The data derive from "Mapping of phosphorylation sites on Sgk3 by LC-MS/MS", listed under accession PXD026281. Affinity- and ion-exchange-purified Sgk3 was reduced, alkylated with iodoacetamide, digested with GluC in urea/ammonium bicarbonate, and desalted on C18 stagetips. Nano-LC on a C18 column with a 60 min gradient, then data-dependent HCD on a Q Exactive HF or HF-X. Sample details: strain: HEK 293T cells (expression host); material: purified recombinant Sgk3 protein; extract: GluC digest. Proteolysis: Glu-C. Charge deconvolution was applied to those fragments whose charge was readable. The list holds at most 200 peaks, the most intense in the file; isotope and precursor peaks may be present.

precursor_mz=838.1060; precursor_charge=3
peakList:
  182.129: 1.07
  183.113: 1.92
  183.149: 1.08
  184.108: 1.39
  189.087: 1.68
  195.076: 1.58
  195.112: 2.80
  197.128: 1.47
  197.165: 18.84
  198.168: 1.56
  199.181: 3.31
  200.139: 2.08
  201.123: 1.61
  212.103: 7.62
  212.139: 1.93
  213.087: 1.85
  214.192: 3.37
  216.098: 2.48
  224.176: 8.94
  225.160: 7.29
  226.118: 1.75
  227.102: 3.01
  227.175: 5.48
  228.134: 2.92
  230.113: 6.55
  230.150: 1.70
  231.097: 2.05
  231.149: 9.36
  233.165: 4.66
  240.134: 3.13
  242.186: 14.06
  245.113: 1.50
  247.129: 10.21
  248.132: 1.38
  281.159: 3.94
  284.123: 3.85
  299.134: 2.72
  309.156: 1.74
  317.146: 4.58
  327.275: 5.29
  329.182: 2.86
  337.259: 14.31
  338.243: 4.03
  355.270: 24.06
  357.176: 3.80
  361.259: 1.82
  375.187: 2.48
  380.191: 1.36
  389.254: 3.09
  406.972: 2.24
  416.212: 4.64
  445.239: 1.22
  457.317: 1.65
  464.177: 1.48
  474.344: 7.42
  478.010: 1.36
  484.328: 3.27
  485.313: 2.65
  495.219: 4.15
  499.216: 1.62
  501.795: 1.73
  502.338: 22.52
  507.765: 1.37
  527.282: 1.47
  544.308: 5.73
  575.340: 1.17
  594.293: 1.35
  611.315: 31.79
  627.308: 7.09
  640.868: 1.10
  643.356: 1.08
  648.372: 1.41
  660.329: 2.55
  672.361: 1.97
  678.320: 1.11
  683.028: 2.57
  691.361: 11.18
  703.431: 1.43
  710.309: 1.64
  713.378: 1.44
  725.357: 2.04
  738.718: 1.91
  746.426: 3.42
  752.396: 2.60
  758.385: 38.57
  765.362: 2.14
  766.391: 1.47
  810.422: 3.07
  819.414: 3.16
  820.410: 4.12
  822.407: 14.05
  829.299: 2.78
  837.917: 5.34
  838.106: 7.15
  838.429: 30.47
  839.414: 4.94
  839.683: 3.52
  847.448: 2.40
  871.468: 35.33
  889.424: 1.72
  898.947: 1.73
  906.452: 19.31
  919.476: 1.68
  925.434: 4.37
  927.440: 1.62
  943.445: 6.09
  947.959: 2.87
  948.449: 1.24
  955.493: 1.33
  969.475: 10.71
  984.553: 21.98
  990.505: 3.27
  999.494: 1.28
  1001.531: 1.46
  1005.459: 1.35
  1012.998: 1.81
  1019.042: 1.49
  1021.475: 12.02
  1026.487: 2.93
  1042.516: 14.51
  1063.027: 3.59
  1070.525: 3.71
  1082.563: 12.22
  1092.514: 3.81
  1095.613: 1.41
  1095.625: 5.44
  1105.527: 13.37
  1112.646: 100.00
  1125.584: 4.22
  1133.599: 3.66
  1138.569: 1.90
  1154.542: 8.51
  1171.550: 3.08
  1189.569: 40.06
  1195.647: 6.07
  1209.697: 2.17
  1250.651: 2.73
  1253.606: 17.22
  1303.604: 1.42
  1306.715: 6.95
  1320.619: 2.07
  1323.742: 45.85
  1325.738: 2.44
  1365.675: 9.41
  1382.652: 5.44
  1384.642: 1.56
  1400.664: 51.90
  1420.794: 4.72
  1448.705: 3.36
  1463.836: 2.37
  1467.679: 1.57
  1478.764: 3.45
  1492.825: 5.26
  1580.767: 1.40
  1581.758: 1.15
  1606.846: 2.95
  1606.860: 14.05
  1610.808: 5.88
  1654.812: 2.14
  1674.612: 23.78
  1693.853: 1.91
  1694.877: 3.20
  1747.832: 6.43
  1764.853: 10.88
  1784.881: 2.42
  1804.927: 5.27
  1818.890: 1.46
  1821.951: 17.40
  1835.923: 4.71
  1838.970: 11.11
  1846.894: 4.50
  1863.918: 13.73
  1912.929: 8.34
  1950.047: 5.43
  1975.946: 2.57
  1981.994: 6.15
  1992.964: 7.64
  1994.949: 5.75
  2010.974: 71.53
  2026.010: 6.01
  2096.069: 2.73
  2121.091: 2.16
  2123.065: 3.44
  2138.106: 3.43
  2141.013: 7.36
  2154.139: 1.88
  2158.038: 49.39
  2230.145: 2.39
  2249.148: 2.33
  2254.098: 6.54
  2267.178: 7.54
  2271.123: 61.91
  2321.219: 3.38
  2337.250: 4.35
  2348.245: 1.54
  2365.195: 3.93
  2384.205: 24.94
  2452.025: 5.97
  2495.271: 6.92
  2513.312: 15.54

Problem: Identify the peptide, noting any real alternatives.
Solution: KLIFPERIDPNPADSQKSTQVE, confident, 99%

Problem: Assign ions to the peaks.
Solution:
* 184.11 = int PN-CO
* 189.09 = int ST
* 199.18 = int LI-CO
* 200.14 = int QV-CO
* 212.10 = int PN
* 213.09 = int DP
* 214.19 = a2
* 216.10 = int SQ
* 224.18 = b2-H2O
* 225.16 = b2-NH3
* 227.10 = int PE
* 227.18 = int LI
* 228.13 = int QV
* 230.11 = int TQ
* 242.19 = b2
* 247.13 = y2
* 248.13 = y2 13C
* 284.12 = int PAD
* 299.13 = int STQ-H2O
* 309.16 = int PNP
* 317.15 = int STQ
* 327.28 = a3
* 329.18 = int TQV
* 337.26 = b3-H2O
* 338.24 = b3-NH3
* 355.27 = b3
* 357.18 = y3-H2O
* 375.19 = y3
* 380.19 = int PNPA
* 416.21 = int STQV
* 445.24 = int QKST
* 474.34 = a4
* 484.33 = b4-H2O
* 485.31 = b4-NH3
* 495.22 = int PNPAD
* 499.22 = int PADSQ
* 502.34 = b4
* 611.32 = int PERID
* 627.31 = int PADSQK
* 691.36 = y6
* 746.43 = b13²⁺
* 819.41 = y7
* 838.11 = parent³⁺
* 847.45 = b15²⁺
* 889.42 = y8-NH3
* 906.45 = y8
* 948.45 = y17-H2O²⁺
* 1019.04 = b18²⁺
* 1021.48 = y9
* 1070.53 = y19-H2O²⁺
* 1092.51 = y10
* 1095.63 = b9-NH3
* 1112.65 = b9
* 1133.60 = b20²⁺
* 1171.55 = y11-H2O
* 1189.57 = y11
* 1209.70 = b10
* 1303.60 = y12
* 1306.72 = b11-NH3
* 1323.74 = b11
* 1382.65 = y13-H2O
* 1400.66 = y13
* 1420.79 = b12
* 1606.86 = b14
* 1784.88 = y16
* 1804.93 = b16-NH3
* 1821.95 = b16
* 1950.05 = b17
* 1992.96 = y18-H2O
* 2010.97 = y18
* 2121.09 = b19-NH3
* 2138.11 = b19
* 2141.01 = y19-NH3
* 2158.04 = y19
* 2249.15 = b20-NH3
* 2254.10 = y20-NH3
* 2271.12 = y20
* 2384.21 = y21

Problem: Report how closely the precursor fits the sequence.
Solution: Referenced to the computed m/z of 838.1062, the error is -0.3 ppm.

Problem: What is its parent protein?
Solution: TIP41-like protein (TIPRL, O75663), residues 251 to 272.

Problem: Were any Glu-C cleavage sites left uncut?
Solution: The peptide has 1, after E6.